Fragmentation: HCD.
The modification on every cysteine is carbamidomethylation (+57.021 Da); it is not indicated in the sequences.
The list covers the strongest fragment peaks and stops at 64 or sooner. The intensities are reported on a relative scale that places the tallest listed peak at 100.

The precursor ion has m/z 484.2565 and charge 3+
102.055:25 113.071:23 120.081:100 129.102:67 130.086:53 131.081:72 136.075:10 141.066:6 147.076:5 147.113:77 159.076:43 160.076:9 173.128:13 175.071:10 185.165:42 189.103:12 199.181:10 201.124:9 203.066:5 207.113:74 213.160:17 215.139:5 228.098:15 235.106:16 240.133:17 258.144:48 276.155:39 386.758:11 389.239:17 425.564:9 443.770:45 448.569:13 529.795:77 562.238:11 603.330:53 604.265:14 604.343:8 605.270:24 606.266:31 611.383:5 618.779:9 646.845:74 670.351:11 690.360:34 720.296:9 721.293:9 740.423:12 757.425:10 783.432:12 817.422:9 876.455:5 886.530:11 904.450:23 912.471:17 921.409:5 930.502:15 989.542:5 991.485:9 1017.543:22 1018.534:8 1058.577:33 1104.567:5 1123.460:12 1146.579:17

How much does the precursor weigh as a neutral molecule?
Neutral mass: 1449.748 Da; formula: (m/z − 1.00728) × 3.

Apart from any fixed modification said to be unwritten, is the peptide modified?
None.

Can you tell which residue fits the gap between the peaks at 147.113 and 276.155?
Difference 129.042, in line with glutamate (E) (residue mass 129.043).

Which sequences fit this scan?
ASSFGDDRLLIEK (very high, 99%)

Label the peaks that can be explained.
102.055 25 imm. E
113.071 23 none
120.081 100 imm. F
129.102 67 y1-H2O
130.086 53 y1-NH3
131.081 72 a2
136.075 10 none
141.066 6 b2-H2O
147.076 5 internal-SS-CO
147.113 77 y1
159.076 43 b2
160.076 9 none
173.128 13 none
175.071 10 internal-SS
185.165 42 none
189.103 12 none
199.181 10 none
201.124 9 none
203.066 5 none
207.113 74 internal-SF-CO
213.160 17 none
215.139 5 none
228.098 15 b3-H2O
235.106 16 internal-SF
240.133 17 none
258.144 48 y2-H2O
276.155 39 y2
386.758 11 none
389.239 17 y3
425.564 9 none
443.770 45 y7^2
448.569 13 none
529.795 77 y9^2
562.238 11 none
603.330 53 y10^2
604.265 14 none
604.343 8 none
605.270 24 none
606.266 31 none
611.383 5 none
618.779 9 none
646.845 74 y11^2
670.351 11 none
690.360 34 y12^2
720.296 9 none
721.293 9 none
740.423 12 none
757.425 10 none
783.432 12 none
817.422 9 none
876.455 5 none
886.530 11 y7
904.450 23 none
912.471 17 none
921.409 5 none
930.502 15 none
989.542 5 none
991.485 9 none
1017.543 22 none
1018.534 8 none
1058.577 33 y9
1104.567 5 none
1123.460 12 none
1146.579 17 none